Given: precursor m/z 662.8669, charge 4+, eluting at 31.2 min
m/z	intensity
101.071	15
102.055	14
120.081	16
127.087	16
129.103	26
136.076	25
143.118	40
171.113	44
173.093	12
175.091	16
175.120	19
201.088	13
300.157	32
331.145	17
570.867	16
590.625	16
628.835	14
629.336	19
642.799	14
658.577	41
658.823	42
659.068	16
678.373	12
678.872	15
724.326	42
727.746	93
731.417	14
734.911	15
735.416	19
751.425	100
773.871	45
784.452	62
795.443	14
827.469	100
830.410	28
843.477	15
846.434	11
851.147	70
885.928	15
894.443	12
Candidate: RPVEELAGQTVLVSAETHTSAALLR
Conf.: probable, 90%
Modifications: none; Elemental formula: C114H194N34O38; Calculated mass: 2647.4293 Da; Protein: Chorismate dehydratase (mqnA, Q727U6); Residues: 94-118; Taxon: Nitratidesulfovibrio vulgaris; Residues whose order the peaks leave open: R1-A7, G8-T10, S14-L24
Marked peaks: imm Q at 101.071; imm E at 102.055; y1 at 175.120; y12^2+ at 628.835; y12^2+ isotope at 629.336; y13^2+ at 678.373; y13^2+ isotope at 678.872; b14-H2O^2+ at 731.417; y14^2+ at 734.911; y14^2+ isotope at 735.416; y15^2+ at 784.452; b7 at 795.443

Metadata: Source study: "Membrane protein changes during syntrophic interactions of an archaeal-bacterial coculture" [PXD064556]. Organisms in this study: Nitratidesulfovibrio vulgaris str. Hildenborough and Methanococcus maripaludis S2. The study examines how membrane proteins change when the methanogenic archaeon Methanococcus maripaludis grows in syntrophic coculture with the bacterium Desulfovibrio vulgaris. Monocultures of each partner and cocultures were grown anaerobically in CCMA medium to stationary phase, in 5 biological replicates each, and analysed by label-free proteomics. The sample: material: whole cells; medium: CCMA medium, anaerobic, 37 °C; time: stationary phase. Proteins were subjected to digestion with trypsin. The spectra come from Orbitrap Exploris 480, and fragmentation was by HCD.